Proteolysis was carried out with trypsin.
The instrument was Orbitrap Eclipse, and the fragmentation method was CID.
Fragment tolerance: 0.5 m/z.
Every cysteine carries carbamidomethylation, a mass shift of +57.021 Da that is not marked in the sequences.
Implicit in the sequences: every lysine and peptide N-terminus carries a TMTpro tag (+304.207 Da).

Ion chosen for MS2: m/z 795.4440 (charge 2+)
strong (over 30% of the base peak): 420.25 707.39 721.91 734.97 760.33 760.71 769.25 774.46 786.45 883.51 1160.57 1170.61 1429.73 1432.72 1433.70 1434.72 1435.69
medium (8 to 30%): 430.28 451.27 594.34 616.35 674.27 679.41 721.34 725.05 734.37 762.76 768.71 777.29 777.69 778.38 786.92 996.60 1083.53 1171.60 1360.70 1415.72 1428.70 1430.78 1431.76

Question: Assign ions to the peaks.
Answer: 430.28 is y4, 883.51 is y8, 996.60 is y9, 1083.53 is y10, 1170.61 is y11, 420.25 is b1, 594.34 is b3, 707.39 is b4, 1160.57 is b8, 1415.72 is b11, 679.41 is a4, 1171.60 is y11 isotope

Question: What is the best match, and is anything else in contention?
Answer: DSSLPNLEALAR (prob. 99%)

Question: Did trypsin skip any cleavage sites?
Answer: There are none.

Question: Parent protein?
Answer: Uncharacterized protein (KY5_2340, A0A291Q733), residues 259 to 270.

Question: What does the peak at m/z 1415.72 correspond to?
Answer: m/z 1415.72 represents b11, namely the first 11 residues (DSSLPNLEALA), charge 1+.

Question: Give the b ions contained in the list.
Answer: b1, b3, b4, b8 and b11.